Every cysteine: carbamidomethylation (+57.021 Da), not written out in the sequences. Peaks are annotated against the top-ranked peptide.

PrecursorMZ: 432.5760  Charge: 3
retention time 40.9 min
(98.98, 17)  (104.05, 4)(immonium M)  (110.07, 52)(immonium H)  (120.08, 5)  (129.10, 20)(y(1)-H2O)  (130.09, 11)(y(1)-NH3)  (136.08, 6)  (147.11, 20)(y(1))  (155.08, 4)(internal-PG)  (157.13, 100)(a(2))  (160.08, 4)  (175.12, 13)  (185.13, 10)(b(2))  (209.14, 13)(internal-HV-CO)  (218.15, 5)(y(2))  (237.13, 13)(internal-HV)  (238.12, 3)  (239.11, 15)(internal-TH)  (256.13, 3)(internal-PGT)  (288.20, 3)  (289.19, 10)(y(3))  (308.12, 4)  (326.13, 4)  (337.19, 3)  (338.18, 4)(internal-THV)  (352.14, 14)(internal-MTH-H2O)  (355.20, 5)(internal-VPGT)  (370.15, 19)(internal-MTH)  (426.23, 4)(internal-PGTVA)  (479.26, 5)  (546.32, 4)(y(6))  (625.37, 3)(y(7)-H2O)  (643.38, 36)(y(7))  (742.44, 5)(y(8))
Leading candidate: AIMTHVPGTVAAK, probability 99%
Molecular formula: C57H98N16O16S; Monoisotopic mass: 1294.7067 Da; Precursor mass error: -0.4 ppm; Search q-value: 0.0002; Neutral mass: 1294.706 Da

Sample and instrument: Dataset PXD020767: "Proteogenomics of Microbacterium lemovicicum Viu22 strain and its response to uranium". Source species: Microbacterium sp. LEw-1055. Sample conditions: strain: Viu22. Digestion protease: trypsin. The experiment used Q Exactive HF as its mass spectrometer.